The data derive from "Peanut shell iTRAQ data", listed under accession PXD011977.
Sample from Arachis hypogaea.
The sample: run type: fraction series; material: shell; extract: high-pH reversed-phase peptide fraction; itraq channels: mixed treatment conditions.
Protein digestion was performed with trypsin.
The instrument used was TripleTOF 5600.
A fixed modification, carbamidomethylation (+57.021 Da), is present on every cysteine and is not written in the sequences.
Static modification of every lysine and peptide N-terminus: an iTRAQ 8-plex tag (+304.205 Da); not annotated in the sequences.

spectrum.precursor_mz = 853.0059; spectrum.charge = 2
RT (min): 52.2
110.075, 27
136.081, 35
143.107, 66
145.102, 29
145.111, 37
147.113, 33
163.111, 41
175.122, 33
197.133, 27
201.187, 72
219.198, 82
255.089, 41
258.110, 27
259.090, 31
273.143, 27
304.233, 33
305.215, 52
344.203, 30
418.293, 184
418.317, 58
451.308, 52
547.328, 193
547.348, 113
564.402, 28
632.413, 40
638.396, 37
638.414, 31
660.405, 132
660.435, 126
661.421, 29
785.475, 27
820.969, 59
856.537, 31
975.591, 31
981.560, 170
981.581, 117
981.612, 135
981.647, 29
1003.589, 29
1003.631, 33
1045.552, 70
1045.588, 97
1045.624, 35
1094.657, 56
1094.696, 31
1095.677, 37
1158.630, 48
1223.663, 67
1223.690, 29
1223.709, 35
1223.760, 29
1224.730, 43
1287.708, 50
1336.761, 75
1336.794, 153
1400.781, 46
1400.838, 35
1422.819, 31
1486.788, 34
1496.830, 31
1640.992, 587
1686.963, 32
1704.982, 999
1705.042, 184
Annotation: b1 (418.293), b3 (660.435), b2 (547.348), y9 (1045.588), whole tag (305.215), y11 (1287.708), y1 (175.122), b6 (1003.631), b5 (856.537), y7-64 (785.475)
Peptide candidates:
1. LELPVFPLIM(ox)GR | 90%
Elemental formula: C73[13C]7H133N18[15N]O19S
Theoretical neutral mass: 1703.9951 Da
Error: +1.3 ppm
Backbone bonds with an ion: 6 of 11